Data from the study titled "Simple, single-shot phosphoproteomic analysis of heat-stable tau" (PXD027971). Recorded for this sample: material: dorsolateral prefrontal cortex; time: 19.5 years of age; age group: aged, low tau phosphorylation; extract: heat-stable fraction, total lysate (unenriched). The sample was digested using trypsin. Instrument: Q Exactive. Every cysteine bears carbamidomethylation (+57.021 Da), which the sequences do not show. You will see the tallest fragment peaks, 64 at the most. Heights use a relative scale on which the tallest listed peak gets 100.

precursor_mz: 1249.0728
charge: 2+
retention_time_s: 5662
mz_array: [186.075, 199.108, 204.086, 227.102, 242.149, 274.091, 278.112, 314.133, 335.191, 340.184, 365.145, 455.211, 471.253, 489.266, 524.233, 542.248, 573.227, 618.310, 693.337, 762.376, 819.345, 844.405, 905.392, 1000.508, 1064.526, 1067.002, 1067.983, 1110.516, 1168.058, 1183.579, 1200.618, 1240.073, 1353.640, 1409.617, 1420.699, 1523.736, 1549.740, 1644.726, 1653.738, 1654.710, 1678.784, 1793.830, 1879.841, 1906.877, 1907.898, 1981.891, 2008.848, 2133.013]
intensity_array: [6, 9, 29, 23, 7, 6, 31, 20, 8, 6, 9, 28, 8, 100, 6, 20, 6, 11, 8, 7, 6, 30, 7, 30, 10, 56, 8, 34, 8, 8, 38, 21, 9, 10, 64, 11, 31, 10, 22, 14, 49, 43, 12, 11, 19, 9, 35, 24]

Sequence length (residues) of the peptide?
22 residues.

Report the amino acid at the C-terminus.
Lysine, symbol K.

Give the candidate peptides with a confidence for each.
YNSPELDEEGYSIRPEEPGSTK
Confidence: 99%

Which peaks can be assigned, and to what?
y5+	489.266
y13+	1420.699
y19++	1067.002
y15+	1678.784
y16+	1793.830
y11+	1200.618
b17+	2008.848
y20++	1110.516
b2+	278.112
y14+	1549.740
y8+	844.405
y9+	1000.508
PELD internal	455.211
y19+	2133.013
PE internal	227.102
b14+	1653.738
precursor-H2O++	1240.073
SPE internal	314.133
b16+	1879.841
y17+	1906.877
y6+	618.310
b3+	365.145
PE-CO internal	199.108
y5-H2O+	471.253
y3+	335.191
y11-NH3+	1183.579
b7+	819.345
b5-H2O+	573.227
PEL internal	340.184

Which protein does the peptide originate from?
SH3-containing GRB2-like protein 3-interacting protein 1 (Sgip1, P0DJJ3, Rattus norvegicus), residues 76 to 97; the same sequence is also encoded elsewhere (other genes: 1).